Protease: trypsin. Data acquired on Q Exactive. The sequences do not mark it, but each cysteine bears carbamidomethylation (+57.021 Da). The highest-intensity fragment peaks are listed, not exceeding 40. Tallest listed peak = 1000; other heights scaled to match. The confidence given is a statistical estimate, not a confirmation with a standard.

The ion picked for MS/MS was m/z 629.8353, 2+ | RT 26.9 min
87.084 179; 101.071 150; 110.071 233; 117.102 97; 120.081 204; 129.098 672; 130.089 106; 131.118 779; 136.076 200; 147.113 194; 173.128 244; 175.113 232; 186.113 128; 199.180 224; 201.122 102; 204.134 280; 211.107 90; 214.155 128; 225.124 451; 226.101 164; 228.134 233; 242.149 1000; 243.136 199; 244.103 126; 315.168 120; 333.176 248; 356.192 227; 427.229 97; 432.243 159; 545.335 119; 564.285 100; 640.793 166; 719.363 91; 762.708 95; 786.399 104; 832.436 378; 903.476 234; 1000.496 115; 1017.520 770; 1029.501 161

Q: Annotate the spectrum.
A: imm(Q) (101.07) | y1 (147.11) | y2 (204.13) | a2 (214.16) | b2-NH3 (225.12) | b2 (242.15) | internal EL (243.14) | y3-H2O (315.17) | y3 (333.18) | b3 (356.19) | b4 (427.23) | y4 (432.24) | y11-H2O++ (564.29) | y8 (832.44) | y9 (903.48) | y10-NH3 (1000.50) | y10 (1017.52)

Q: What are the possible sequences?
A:
* LQNAGTELVEGK - confident

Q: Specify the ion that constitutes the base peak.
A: m/z 242.149 is assigned as b2, that is, the first 2 residues (LQ), charge 1+.

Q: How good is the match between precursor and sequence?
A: Calculation gives m/z 629.8355, hence an error of -0.3 ppm.

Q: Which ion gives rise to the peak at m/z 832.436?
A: mz=832.436; ion=y8; description=the last 8 residues (GTELVEGK), charge 1+